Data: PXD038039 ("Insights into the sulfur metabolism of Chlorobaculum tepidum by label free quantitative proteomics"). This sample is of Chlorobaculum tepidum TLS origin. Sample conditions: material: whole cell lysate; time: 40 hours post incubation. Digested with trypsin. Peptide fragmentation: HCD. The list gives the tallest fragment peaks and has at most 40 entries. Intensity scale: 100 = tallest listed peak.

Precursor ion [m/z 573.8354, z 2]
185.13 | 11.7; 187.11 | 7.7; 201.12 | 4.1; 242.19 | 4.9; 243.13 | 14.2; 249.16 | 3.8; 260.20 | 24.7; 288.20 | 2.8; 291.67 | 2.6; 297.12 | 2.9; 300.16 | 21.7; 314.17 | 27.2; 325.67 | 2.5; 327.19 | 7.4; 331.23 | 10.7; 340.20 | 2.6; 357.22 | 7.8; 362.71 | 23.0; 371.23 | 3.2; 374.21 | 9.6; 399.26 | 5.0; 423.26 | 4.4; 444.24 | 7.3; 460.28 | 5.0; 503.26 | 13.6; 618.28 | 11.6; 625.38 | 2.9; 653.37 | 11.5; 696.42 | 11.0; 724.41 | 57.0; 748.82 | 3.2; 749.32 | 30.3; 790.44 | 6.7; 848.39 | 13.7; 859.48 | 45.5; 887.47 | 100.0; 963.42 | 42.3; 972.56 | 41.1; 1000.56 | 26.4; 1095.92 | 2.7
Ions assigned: 201.12 [b2] | 242.19 [y2-H2O] | 260.20 [y2] | 291.67 [b5 2+] | 327.19 [b6 2+] | 340.20 [b3-NH3] | 357.22 [b3] | 362.71 [b7 2+] | 423.26 [y3] | 444.24 [b8 2+] | 625.38 [a6] | 653.37 [b6] | 696.42 [a7] | 724.41 [b7] | 790.44 [y7] | 859.48 [a8] | 887.47 [b8] | 972.56 [a9] | 1000.56 [b9]
Peptide call: SLRPQAAYIK
Confidence: 99%
Lower-ranked matches: -
Error: +0.5 ppm
Bonds covered: 7 of 9
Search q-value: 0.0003
Protein: Probable phosphoketolase (CT1524, Q8KCA0)
Taxon: Chlorobaculum tepidum
Observed mass: 1145.656 Da